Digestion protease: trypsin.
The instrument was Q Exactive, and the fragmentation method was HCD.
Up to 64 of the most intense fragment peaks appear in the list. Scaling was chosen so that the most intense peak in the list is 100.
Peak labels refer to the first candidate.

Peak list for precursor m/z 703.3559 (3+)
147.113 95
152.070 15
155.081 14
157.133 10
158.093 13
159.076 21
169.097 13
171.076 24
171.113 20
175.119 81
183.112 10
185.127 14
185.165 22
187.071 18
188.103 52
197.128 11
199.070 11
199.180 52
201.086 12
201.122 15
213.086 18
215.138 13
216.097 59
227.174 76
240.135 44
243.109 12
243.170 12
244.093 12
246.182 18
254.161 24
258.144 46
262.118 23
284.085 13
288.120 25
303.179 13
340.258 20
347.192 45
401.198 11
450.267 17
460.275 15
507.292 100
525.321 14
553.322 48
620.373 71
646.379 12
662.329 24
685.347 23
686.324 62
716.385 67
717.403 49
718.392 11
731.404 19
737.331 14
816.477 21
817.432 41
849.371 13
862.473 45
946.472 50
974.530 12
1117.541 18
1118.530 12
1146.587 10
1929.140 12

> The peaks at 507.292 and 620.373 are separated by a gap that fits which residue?
The residue mass of leucine or isoleucine (L/I) is 113.084, which matches the gap of 113.081.

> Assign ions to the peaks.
{"y1 +K": 147.11, "y2 +V": 246.18, "y3²⁺ +F": 197.13, "y4 +G": 450.27, "y5 +G": 507.29, "y6 +I": 620.37, "y8 +NQ": 862.47, "b2 +RP": 254.16, "b4 +WL": 553.32, "b5 +Y": 716.39, "b6 +T": 817.43, "b7 +E": 946.47, "b9 +NG": 1117.54, "y7-NH3": 731.40, "int. GGF": 262.12}

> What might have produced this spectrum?
RPWLYTENGENQIGGFVK
Confidence in the match: very high, 99%

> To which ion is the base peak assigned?
Peak m/z 507.292 -> y5: the last 5 residues (GGFVK), charge 1+.

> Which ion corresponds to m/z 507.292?
m/z 507.292 is y5: the last 5 residues (GGFVK), charge 1+.

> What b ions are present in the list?
b2, b4, b5, b6, b7 and b9.